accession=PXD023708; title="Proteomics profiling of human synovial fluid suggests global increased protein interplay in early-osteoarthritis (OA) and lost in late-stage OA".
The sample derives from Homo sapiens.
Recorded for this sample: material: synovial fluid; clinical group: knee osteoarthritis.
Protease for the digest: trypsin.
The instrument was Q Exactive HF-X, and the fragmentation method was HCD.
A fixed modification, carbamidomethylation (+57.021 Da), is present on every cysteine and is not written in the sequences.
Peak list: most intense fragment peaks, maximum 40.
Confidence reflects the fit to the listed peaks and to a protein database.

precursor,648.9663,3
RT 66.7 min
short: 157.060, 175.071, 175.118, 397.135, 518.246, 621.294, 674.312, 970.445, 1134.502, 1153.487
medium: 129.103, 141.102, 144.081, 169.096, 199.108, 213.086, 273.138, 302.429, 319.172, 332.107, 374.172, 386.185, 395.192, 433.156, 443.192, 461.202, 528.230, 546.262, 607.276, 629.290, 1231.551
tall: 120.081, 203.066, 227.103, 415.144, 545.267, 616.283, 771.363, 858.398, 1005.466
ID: SDETLPAPEFSPEPESGR
Probability correct: 0.99
Calculated mass: 1943.8749 Da
Error: +1.1 ppm
Matched intensity: 85%
Cleavages seen: 12 of 17
Source protein: Alpha-1B-glycoprotein (A1BG, P04217)
Protein positions: 302-319
Protein's organism: Homo sapiens
Measured neutral mass: 1943.877 Da
Termini: one end was not made by the enzyme
Peaks accounted for: immonium F = 120.081, internal-PA-CO = 141.102, internal-PA = 169.096, a2 = 175.071, y1 = 175.118, internal-PE-CO = 199.108, b2 = 203.066, internal-PE = 227.103, y5 2+ = 273.138, y3 = 319.172, b3 = 332.107, internal-PEF = 374.172, y7 2+ = 386.185, internal-PAPE = 395.192, b4-H2O = 415.144, b4 = 433.156, internal-PEFS = 461.202, b5-H2O = 528.230, y5 = 545.267, y11-H2O 2+ = 607.276, y11 2+ = 616.283, internal-PAPEFS = 629.290, y6 = 674.312, y7 = 771.363, y8 = 858.398, y9 = 1005.466, y10 = 1134.502, y11 = 1231.551